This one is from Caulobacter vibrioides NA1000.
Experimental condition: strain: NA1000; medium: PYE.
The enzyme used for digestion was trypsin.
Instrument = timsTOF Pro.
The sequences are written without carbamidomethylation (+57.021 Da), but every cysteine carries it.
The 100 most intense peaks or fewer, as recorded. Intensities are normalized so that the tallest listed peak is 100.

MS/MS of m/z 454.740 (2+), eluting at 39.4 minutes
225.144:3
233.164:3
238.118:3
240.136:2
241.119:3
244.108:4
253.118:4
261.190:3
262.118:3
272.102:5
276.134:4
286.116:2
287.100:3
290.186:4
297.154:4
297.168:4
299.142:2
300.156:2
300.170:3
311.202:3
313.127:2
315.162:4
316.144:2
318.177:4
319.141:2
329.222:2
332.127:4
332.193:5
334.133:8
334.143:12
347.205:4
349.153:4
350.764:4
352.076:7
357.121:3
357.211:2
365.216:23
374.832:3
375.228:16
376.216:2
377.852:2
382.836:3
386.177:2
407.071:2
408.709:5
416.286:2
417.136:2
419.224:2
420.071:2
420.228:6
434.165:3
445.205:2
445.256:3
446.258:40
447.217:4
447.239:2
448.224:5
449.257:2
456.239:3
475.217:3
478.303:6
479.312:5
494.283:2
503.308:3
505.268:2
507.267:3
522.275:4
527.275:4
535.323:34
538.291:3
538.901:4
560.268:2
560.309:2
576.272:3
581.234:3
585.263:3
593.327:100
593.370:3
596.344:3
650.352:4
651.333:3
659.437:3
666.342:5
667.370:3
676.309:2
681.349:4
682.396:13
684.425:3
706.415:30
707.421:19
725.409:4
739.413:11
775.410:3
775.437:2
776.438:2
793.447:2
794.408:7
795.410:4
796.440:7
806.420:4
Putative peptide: DSLFADLK, 98%
Modified residues: none
Elemental formula: C41H65N9O14
Monoisotopic mass: 907.4651 Da
Intensity explained: 37%
Bonds covered: 5 of 7
Species: Caulobacter vibrioides
Residues whose order the peaks leave open: D6-K8
Annotation: 297.168 [y5++]; 300.156 [internal ADL]; 316.144 [b3+]; 357.211 [y3-H2O+]; 375.228 [y3+]; 445.205 [b4-H2O+]; 446.258 [y4+]; 593.327 [y5+]; 706.415 [y6+]; 707.421 [y6+ 13C]; 775.437 [y7-H2O+]; 793.447 [y7+]